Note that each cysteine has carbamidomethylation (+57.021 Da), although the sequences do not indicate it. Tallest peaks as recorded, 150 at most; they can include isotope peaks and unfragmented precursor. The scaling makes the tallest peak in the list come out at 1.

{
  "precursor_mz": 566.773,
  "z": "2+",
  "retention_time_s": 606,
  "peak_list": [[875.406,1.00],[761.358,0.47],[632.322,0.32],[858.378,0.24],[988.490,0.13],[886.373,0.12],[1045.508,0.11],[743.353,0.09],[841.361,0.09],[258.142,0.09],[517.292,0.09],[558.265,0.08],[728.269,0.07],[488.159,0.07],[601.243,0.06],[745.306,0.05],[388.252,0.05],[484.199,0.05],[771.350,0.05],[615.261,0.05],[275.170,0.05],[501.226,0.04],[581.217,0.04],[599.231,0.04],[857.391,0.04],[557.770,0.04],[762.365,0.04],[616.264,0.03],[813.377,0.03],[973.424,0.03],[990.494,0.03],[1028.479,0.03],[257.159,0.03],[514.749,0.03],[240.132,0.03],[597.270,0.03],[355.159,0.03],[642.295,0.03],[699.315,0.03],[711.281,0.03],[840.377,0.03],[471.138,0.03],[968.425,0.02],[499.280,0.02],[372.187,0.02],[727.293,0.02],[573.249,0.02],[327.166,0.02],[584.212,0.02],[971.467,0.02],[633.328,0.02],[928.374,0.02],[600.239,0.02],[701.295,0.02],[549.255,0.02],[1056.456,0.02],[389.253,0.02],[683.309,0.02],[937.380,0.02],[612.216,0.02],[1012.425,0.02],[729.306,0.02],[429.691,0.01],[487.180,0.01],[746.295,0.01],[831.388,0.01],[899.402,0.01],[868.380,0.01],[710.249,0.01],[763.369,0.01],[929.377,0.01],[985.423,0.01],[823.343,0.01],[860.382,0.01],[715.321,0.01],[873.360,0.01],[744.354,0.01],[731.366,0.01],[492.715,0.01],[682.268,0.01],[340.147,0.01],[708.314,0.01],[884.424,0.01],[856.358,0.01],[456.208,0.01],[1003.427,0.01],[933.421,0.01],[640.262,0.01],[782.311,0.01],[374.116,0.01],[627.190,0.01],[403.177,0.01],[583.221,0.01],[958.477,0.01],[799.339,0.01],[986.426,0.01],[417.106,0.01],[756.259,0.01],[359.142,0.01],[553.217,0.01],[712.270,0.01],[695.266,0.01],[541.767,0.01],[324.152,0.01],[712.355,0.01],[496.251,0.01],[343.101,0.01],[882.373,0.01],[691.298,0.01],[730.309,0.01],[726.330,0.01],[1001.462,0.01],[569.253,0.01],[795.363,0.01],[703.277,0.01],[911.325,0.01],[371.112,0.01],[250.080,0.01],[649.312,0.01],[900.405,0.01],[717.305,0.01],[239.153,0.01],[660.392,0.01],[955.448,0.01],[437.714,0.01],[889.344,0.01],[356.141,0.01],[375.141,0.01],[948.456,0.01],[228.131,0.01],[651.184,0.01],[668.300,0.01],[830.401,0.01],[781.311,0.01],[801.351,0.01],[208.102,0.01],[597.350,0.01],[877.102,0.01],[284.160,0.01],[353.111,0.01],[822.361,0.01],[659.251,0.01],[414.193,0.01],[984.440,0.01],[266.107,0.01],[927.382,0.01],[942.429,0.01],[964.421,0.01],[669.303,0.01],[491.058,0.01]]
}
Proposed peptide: SGLNEDEIQK
Confidence: 99%
Formula: C46H77N13O20
Calculated monoisotopic mass: 1131.5408 Da
Backbone bonds with an ion: 8 of 9
Measured neutral mass: 1131.531 Da
Cleavage: one end was not made by the enzyme
Residues whose order the peaks leave open: Q9-K10
Peak identities:
mz,ion
875.41,y7
761.36,y6
632.32,y5
858.38,b8
988.49,y8
1045.51,y9
743.35,y6-H2O
841.36,b8-NH3
258.14,b3
517.29,y4
558.27,prec-NH3++
728.27,b7-NH3
488.16,int NEDE
745.31,b7
388.25,y3
484.20,b5-NH3
275.17,y2
501.23,b5
599.23,b6-NH3
857.39,y7-H2O
557.77,prec-H2O++
762.37,y6 isotope
1028.48,y9-NH3
257.16,y2-H2O
514.75,y9-NH3++
240.13,b3-H2O
355.16,b4-NH3
840.38,b8-H2O
968.43,b9-H2O
499.28,y4-H2O
372.19,b4
727.29,b7-H2O
971.47,y8-NH3
633.33,y5 isotope
600.24,b6-NH3 isotope
389.25,y3 isotope
429.69,y7-NH3++
763.37,y6 2nd isotope
744.35,y6-H2O isotope
374.12,int EDE
717.31,a7
228.13,int LN
414.19,int GLNE

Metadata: Proteins were proteolysed with trypsin. Tandem mass spectra were obtained on timsTOF Pro.